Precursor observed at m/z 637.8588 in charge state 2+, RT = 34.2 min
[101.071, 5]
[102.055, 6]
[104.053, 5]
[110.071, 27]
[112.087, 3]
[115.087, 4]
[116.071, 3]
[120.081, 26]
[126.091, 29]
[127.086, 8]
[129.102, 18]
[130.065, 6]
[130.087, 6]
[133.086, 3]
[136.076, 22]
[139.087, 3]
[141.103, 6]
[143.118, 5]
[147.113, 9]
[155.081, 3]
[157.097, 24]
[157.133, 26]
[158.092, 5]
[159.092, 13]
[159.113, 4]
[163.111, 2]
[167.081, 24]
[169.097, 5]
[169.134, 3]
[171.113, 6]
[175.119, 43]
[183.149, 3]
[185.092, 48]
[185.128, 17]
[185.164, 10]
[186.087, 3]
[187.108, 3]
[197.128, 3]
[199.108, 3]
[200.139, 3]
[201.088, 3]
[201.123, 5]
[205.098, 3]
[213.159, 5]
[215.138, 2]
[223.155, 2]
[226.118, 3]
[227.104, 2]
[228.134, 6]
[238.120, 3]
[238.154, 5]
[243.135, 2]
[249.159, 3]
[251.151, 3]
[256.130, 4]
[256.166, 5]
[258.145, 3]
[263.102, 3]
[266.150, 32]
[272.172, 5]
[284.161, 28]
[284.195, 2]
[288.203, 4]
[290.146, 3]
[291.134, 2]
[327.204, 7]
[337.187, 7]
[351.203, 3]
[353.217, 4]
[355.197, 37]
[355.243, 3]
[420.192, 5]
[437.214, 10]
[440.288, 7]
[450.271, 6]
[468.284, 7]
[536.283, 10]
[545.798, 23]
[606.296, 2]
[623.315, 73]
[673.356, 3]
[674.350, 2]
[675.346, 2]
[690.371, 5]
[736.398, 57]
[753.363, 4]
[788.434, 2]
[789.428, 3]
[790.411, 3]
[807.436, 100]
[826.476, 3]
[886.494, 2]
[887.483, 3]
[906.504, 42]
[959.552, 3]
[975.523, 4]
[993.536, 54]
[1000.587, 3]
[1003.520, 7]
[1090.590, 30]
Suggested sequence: LAPSVAISVFDR
Confidence in the match: 99%
Mods: none; Elemental formula: C58H95N15O17; Theoretical neutral mass: 1273.7030 Da; Precursor error: +0.0 ppm; Protein: Secreted protein (SCO2780, Q9L074); Organism: Streptomyces coelicolor
Ions assigned:
Imm-R-NH3: 112.087
Imm-F: 120.081
int AP-CO: 141.103
int VA-CO: 143.118
int PS-CO: 157.097
a2: 157.133
y1-NH3: 158.092
int SV-CO: 159.113
int PS-H2O: 167.081
int AP: 169.097
int VA: 171.113
y1: 175.119
int PS: 185.092
b2: 185.128
int SV: 187.108
int IS: 201.123
int APS-H2O: 238.120
int APS: 256.130
int SVA: 258.145
int FD: 263.102
int PSV-H2O: 266.150
int PSV: 284.161
int VAI: 284.195
y2: 290.146
b4-H2O: 351.203
int APSV: 355.197
y3-NH3: 420.192
y3: 437.214
a5: 440.288
b5-H2O: 450.271
b5: 468.284
y4: 536.283
y10++: 545.798
y5: 623.315
y6: 736.398
y7-H2O: 789.428
y7-NH3: 790.411
y7: 807.436
y8: 906.504
y9-H2O: 975.523
y9: 993.536
y10: 1090.590

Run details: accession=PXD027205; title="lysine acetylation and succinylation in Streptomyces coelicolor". Organism of origin: Streptomyces coelicolor. Sample details: strain: M145; material: mycelium cells; medium: TSB with 50 mM glucose; time: log phase, 2 days. The digesting enzyme was trypsin. Fragmentation was carried out by HCD, with Q Exactive HF-X as the instrument.